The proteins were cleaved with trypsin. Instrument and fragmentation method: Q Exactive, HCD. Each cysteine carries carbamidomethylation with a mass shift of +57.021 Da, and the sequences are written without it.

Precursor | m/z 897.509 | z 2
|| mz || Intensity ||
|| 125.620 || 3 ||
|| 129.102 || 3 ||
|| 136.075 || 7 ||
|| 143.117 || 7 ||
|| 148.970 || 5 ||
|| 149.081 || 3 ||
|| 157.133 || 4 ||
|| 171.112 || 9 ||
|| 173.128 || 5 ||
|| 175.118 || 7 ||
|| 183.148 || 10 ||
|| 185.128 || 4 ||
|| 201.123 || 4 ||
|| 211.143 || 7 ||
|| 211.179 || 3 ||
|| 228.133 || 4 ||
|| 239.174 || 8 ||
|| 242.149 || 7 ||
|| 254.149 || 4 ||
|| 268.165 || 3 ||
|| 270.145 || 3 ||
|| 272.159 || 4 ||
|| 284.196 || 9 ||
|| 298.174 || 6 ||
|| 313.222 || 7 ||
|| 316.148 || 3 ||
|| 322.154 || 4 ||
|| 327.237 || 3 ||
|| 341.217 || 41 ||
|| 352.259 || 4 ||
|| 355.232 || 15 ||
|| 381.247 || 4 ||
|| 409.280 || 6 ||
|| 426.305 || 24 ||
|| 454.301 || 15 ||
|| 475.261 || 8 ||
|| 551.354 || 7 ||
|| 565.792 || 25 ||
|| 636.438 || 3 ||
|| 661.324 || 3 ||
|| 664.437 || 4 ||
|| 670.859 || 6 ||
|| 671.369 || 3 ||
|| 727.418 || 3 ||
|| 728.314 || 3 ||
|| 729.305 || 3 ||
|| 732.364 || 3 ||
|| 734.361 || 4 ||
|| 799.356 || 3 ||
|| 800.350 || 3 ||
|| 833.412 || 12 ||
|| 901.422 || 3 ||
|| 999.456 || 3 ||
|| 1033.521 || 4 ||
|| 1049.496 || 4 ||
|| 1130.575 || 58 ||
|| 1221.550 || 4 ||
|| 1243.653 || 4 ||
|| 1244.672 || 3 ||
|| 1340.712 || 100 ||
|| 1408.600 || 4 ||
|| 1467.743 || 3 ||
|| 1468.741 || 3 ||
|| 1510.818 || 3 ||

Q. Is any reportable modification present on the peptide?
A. No, there is none to report.

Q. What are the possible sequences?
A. AVLGLPIPSITAADAAASR 0.99

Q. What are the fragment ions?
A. 143.117 [a2]; 171.112 [b2]; 173.128 [int(SI-CO)]; 175.118 [y1]; 183.148 [int(LP-CO)]; 201.123 [int(SI)]; 211.143 [int(LP)]; 268.165 [int(GLP)]; 284.196 [b3]; 298.174 [int(IPS)]; 313.222 [a4]; 341.217 [b4]; 381.247 [int(LGLP)]; 426.305 [a5]; 454.301 [b5]; 475.261 [y5]; 551.354 [b6]; 565.792 [y12²⁺]; 636.438 [a7]; 661.324 [y7]; 664.437 [b7]; 670.859 [y14²⁺]; 732.364 [y8]; 833.412 [y9]; 1033.521 [y11]; 1130.575 [y12]; 1243.653 [y13]; 1340.712 [y14]; 1510.818 [y16]

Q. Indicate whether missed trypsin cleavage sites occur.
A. None.

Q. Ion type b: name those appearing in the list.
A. b2, b3, b4, b5, b6 and b7.

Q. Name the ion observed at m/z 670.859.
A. The peak at m/z 670.859 is assigned to y14²⁺, which represents the last 14 residues (PIPSITAADAAASR), charge 2+.